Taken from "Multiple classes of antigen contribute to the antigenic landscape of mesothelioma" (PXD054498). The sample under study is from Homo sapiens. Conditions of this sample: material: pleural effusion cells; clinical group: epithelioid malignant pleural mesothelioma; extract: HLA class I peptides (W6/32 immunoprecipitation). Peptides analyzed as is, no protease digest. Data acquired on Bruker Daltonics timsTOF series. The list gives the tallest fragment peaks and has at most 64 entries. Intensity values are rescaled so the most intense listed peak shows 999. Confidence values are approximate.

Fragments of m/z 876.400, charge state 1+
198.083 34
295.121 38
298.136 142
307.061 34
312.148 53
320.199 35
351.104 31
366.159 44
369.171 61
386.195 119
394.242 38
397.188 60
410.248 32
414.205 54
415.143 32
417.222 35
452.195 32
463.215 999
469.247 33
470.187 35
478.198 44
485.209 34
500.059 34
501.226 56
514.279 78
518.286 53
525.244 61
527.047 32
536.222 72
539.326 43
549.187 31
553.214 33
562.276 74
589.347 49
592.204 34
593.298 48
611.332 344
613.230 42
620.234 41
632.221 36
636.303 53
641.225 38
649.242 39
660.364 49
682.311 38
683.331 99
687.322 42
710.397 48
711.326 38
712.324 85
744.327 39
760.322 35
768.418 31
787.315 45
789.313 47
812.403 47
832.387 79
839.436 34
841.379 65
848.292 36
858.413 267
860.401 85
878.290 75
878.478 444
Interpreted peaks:
y2 +EF	295.121
y3 +A	366.159
y4 +P	463.215
y5 +V	562.276
b5	414.205
b8 +PAE	711.326
a5	386.195
a8	683.331
precursor-H2O	858.413
internal-PAE	298.136
Possible identities:
1) GEAGVPAEF (very strong)
Modified residues: none | Chemical formula: C39H57N9O14 | Bonds covered: 5 of 8 | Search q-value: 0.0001 | Organism: Homo sapiens | Observed mass: 875.393 Da | Order not shown by the fragments: G1-G4